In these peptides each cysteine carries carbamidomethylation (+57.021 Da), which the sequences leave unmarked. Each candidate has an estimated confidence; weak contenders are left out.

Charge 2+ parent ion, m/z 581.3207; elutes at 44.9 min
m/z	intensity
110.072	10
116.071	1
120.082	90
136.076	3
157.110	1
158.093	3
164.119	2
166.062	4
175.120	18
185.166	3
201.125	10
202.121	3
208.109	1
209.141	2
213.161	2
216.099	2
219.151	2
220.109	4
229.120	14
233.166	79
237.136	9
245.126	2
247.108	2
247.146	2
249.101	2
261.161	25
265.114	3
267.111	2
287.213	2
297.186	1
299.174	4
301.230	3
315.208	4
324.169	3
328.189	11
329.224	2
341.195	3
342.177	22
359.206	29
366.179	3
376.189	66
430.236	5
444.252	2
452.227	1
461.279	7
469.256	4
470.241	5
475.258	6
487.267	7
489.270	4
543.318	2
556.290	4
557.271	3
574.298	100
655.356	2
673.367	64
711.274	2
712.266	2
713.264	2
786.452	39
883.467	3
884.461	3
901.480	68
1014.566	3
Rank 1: FLDLVSQPSR (prob. 99%)
Chemical formula: C52H84N14O16; Calculated mass: 1160.6190 Da; Precursor neutral mass: 1160.627 Da
Marked peaks: 175.120: y1, 359.206: y3, 487.267: y4, 574.298: y5, 673.367: y6, 786.452: y7, 901.480: y8, 1014.566: y9, 261.161: b2, 376.189: b3, 489.270: b4, 157.110: y1-H2O, 158.093: y1-NH3, 245.126: y2-NH3, 341.195: y3-H2O, 342.177: y3-NH3, 469.256: y4-H2O, 470.241: y4-NH3, 556.290: y5-H2O, 557.271: y5-NH3, 655.356: y6-H2O, 884.461: y8-NH3, 883.467: b8-NH3, 233.166: a2, 461.279: a4, 185.166: int(LV-CO), 201.125: int(LD-CO), 213.161: int(LV), 216.099: int(SQ), 229.120: int(LD), 328.189: int(DLV), 120.082: F immonium

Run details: Organism of origin: Homo sapiens. These are HCD spectra.